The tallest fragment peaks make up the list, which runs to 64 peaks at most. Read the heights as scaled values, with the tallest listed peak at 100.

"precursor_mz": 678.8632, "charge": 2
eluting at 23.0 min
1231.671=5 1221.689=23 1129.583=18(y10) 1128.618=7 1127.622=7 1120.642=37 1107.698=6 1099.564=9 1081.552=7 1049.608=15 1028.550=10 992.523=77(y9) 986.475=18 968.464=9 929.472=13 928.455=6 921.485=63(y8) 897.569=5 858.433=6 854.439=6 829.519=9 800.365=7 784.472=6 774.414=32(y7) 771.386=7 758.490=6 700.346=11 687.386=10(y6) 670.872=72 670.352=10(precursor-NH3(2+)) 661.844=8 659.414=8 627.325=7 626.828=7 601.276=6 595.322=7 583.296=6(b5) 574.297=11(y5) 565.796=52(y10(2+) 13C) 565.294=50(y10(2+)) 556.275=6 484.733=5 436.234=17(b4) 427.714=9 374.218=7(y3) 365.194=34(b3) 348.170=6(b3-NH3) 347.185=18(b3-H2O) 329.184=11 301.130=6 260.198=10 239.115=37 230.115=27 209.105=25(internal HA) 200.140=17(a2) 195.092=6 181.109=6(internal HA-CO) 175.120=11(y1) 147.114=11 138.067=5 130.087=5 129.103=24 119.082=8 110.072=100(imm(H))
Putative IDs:
1) NLHAFSLAEQAR, 99%
Modified residues: none | Molecular formula: C59H93N19O18 | Calculated monoisotopic mass: 1355.6946 Da | Cleavages seen: 8 of 11 | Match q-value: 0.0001 | Protein: Thiamine biosynthesis protein ThiF (C3Y92_01790, A0A4P6I5N4) | Position in protein: 69-80 | Observed mass: 1355.712 Da | Order not shown by the fragments: N1-L2, A8-E9, Q10-A11

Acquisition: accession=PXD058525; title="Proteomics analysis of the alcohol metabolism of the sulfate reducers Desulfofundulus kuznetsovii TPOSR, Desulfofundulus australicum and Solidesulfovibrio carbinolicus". Sample details: material: cells; genotype: wild type; treatment: electron donor: methanol; dose: 20 mM; medium: sulfate basal medium with cobalt and vitamin B12; time: mid-exponential phase. Peptides were produced with trypsin as the protease. For these measurements the instrument was Orbitrap Exploris 480 and fragmentation was done by HCD.